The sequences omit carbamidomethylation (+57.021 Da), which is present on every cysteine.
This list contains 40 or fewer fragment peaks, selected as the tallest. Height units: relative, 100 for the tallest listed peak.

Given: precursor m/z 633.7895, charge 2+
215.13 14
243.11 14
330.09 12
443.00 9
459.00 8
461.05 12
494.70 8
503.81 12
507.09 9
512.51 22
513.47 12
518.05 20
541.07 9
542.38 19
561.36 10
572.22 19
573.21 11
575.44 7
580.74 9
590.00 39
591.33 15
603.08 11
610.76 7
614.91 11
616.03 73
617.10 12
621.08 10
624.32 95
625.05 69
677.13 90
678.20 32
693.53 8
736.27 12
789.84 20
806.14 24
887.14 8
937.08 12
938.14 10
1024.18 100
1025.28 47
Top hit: LESMEPCSSVK
Chance of being right: 99%
Lower-ranked matches: none close
Modified residues: only the fixed ones
Molecular formula: C51H87N13O20S2
Calculated monoisotopic mass: 1265.5632 Da
Precursor error: +1.0 ppm
Explained intensity: 55%
Bond coverage: 4 of 10
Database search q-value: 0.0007
Precursor neutral mass: 1265.564 Da
Peaks accounted for:
- a2, 215.13
- b2, 243.11
- b3, 330.09
- b4-H2O, 443.00
- b4, 461.05
- y9²⁺, 512.51
- b5, 590.00
- prec-H2O²⁺, 624.32
- y6, 677.13
- y6 13C, 678.20
- y7, 806.14
- y8, 937.08
- y9, 1024.18
- y9 13C, 1025.28

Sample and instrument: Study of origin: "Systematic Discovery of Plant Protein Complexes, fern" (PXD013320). The biological material was derived from Ceratopteris richardii. Sample details: run type: fraction series; material: frond extract; extract: native extract, size exclusion chromatography. The peptides result from digestion with trypsin. The instrument was Orbitrap Fusion. The fragment scans are low resolution (about ±0.5 m/z).